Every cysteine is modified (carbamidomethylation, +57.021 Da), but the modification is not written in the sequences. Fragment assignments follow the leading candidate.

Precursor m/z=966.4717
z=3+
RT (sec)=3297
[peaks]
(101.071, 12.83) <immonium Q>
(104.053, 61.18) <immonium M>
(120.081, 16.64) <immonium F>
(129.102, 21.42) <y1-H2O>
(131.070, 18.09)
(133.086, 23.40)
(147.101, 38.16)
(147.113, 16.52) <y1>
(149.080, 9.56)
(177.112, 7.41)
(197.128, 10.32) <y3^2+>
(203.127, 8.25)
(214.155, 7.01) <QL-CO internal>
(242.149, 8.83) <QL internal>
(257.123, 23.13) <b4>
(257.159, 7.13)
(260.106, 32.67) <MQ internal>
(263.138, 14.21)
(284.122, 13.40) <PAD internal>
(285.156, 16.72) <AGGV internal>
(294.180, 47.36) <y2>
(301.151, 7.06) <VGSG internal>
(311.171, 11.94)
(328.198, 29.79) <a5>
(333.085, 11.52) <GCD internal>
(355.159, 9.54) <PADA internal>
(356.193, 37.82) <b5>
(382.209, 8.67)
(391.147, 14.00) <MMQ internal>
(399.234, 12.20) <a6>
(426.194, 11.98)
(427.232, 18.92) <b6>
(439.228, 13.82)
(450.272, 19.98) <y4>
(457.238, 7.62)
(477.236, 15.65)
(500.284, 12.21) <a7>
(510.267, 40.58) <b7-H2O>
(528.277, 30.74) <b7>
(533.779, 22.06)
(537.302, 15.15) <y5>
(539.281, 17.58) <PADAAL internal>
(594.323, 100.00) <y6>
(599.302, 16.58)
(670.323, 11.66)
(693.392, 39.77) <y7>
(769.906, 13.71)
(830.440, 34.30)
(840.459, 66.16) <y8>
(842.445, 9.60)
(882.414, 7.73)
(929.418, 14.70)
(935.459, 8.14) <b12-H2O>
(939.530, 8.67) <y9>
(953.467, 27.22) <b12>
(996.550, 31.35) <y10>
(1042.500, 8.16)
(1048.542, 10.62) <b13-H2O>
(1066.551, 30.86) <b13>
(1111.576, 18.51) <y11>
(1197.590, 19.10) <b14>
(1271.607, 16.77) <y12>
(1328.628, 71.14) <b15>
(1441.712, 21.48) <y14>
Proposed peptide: AAGGVATPADAALMMQLGCDGVFVGSGVFK 99%
Modified residues: only the fixed ones
Chemical formula: C126H201N33O39S3
Monoisotopic mass: 2896.3922 Da
Precursor error: +0.4 ppm
Backbone bonds with an ion: 21 of 29
Measured neutral mass: 2896.393 Da
Order not fixed by the main ion series: A1-G4, P8-A12, L17-G18

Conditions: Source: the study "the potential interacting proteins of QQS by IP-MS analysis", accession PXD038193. Sample: Arabidopsis thaliana. The digest was prepared with trypsin. MS instrument: LTQ | fragmentation: HCD.